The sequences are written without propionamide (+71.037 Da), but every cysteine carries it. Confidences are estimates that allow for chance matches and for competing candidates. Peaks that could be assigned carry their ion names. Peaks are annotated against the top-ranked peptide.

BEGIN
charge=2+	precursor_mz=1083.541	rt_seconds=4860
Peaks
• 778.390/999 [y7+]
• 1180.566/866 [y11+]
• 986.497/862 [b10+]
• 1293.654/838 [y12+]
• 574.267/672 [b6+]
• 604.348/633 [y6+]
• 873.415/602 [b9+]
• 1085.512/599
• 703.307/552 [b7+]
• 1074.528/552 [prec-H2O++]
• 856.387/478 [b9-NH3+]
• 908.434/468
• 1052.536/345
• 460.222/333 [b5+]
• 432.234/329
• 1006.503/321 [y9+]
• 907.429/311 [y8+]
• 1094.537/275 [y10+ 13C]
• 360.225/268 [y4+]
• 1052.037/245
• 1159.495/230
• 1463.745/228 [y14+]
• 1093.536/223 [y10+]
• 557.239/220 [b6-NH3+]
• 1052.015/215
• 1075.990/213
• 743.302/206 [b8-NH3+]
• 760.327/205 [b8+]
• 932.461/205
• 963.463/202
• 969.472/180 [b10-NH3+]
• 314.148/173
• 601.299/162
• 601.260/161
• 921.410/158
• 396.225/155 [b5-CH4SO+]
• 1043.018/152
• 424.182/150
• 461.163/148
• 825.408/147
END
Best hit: GM[+15.9949]VGVNEGLISSVECPFGGVK, 99%
Modifications: oxidation on M2; Theoretical neutral mass: 2165.0497 Da; Intensity explained: 70%; Cleavages seen: 12 of 20; Neutral mass: 2165.067 Da; Cleavage: one end was not made by the enzyme

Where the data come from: Source organism: Homo sapiens. Sample conditions: material: cerebral cortex; clinical group: chronic traumatic encephalopathy; extract: sarkosyl-insoluble fraction. The sample was digested using trypsin. Instrument of acquisition: timsTOF Pro.